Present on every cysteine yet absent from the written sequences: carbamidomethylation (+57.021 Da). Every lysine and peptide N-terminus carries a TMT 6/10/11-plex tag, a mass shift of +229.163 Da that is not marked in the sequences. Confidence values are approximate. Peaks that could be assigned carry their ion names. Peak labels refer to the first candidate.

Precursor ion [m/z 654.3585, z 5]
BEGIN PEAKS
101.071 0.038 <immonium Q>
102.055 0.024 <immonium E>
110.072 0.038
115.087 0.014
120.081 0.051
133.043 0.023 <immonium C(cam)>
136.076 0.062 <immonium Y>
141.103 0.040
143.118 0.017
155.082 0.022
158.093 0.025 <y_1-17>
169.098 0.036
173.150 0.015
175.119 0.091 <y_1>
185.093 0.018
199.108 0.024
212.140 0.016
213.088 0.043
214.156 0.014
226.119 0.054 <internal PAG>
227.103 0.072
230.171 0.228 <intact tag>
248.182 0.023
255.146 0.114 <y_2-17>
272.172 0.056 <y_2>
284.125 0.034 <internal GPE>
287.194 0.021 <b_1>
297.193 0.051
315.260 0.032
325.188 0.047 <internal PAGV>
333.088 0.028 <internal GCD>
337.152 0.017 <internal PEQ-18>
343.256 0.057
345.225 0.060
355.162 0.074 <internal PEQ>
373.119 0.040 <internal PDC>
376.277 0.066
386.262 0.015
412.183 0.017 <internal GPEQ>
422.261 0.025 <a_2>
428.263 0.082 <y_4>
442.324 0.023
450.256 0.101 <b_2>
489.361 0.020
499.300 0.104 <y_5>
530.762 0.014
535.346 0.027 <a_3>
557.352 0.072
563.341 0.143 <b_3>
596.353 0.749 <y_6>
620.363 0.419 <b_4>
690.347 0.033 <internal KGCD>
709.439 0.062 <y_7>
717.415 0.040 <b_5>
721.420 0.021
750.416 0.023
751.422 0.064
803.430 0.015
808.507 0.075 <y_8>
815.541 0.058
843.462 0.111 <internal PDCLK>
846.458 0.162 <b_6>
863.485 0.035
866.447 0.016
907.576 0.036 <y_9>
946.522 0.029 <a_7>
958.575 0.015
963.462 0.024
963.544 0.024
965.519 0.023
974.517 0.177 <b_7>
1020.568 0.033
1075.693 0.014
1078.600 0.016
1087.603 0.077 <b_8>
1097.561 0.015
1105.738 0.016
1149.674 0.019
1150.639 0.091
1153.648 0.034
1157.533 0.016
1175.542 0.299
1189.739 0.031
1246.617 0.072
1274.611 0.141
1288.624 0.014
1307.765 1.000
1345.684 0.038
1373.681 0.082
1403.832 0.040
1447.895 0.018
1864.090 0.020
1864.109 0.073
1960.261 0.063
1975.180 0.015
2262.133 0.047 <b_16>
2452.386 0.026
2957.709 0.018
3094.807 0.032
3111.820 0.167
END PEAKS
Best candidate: GYLGPEQLPDCLKGCDVVVIPAGVPR (very strong)
PTMs: only the fixed ones
Molecular formula: C140[13C]8H241N35[15N]2O41S2
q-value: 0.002
Organism: Homo sapiens
Order not fixed by the main ion series: P9-D16, G23-V24

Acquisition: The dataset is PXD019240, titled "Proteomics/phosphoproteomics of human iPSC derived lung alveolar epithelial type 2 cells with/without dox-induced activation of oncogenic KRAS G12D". The specimen is from Homo sapiens. Sample conditions: strain: iPSC line with NKX2-1 GFP and SFTPC tdTomato reporters; material: iPSC-derived alveolar epithelial type 2 cells; genotype: doxycycline-inducible KRAS G12D in AAVS1; extract: whole proteome; tmt mix: doxycycline vs vehicle. Protease: trypsin. Instrument | Q Exactive HF-X. Where isotope peaks gave a fragment's charge, it was converted to its singly charged m/z.